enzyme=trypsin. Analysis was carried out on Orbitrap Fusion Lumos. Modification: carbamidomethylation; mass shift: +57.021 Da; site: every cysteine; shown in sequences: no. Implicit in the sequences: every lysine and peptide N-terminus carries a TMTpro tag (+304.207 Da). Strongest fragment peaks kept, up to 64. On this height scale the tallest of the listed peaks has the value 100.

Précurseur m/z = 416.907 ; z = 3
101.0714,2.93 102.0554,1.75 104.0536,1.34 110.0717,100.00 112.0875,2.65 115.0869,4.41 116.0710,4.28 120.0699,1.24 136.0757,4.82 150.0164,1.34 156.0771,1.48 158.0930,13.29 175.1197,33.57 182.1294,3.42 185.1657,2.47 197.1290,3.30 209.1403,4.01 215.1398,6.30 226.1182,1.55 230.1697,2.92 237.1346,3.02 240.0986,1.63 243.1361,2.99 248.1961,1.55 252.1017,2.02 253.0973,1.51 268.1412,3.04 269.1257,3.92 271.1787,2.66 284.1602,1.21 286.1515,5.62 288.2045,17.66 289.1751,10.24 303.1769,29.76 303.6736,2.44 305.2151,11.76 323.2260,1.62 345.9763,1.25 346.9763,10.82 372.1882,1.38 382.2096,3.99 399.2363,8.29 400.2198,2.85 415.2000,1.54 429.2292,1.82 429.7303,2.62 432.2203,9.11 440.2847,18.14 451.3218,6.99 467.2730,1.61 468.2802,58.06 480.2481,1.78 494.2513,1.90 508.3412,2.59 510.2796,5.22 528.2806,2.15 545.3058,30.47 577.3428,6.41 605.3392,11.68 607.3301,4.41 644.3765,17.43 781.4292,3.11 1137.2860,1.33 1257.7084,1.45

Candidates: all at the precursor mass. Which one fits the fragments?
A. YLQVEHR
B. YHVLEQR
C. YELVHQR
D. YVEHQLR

The peptide is YHVLEQR (B). Matched b and y ion counts: 3 for A, 8 for B, 4 for C and 4 for D.

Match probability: 99%
Marked peaks: 175.1197 [y1 +R]; 303.1769 [y2 +Q]; 432.2203 [y3 +E]; 545.3058 [y4 +L]; 644.3765 [y5 +V]; 781.4292 [y6 +H]; 468.2802 [b1 +Y]; 605.3392 [b2 +H]; 158.0930 [y1-NH3]; 286.1515 [y2-NH3]; 415.2000 [y3-NH3]; 528.2806 [y4-NH3]; 382.2096 [y6-H2O 2+]; 440.2847 [a1]; 577.3428 [a2]; 209.1403 [internal HV-CO]; 215.1398 [internal LE-CO]; 237.1346 [internal HV]; 243.1361 [internal LE]; 101.0714 [immonium Q]; 102.0554 [immonium E]; 110.0717 [immonium H]; 112.0875 [immonium R-NH3]; 136.0757 [immonium Y]; 305.2151 [intact tag]